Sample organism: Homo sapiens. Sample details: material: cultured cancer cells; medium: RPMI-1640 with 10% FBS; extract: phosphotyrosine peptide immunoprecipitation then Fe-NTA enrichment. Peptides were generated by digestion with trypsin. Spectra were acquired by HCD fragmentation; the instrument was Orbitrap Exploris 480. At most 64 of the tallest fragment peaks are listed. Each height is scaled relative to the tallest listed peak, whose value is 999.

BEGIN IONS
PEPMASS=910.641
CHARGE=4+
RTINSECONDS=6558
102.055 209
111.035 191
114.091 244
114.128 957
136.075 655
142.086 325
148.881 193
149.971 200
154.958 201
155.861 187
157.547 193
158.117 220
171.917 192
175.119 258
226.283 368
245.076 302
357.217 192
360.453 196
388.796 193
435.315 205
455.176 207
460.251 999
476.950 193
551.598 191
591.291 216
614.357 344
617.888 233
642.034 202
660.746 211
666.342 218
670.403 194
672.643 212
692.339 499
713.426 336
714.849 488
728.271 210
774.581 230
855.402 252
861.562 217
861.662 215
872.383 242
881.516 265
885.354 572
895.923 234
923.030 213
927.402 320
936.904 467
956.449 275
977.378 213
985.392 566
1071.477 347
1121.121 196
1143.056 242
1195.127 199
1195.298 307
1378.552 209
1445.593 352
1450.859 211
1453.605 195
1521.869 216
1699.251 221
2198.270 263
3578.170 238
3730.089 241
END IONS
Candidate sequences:
* [+304.2071]-THAVS[+79.9663]VSETDDY[+79.9663]AEIIDEEDTYTMPSTR - weak, 50%
* [+304.2071]-THAVSVS[+79.9663]ETDDY[+79.9663]AEIIDEEDTYTMPSTR - very weak, 25%
* [+304.2071]-THAVSVSET[+79.9663]DDY[+79.9663]AEIIDEEDTYTMPSTR - very weak, 10%
The site of the modification is ambiguous.
Protein match: Focal adhesion kinase 1 (PTK2, Q05397)
Neutral mass: 3638.535 Da
Fragment matches under the best match: {"Imm-E": 102.055, "Imm-Y": 136.075, "y1": 175.119, "b4 2+": 357.217, "y4": 460.251, "y5": 591.291, "b3": 614.357, "y6": 692.339, "b4": 713.426, "b11-H3PO4 2+": 714.849, "y7": 855.402, "b6-H3PO4": 881.516, "b12 2+": 885.354, "y16-NH3 2+": 927.402, "y8": 956.449, "b14 2+": 985.392, "y9": 1071.477}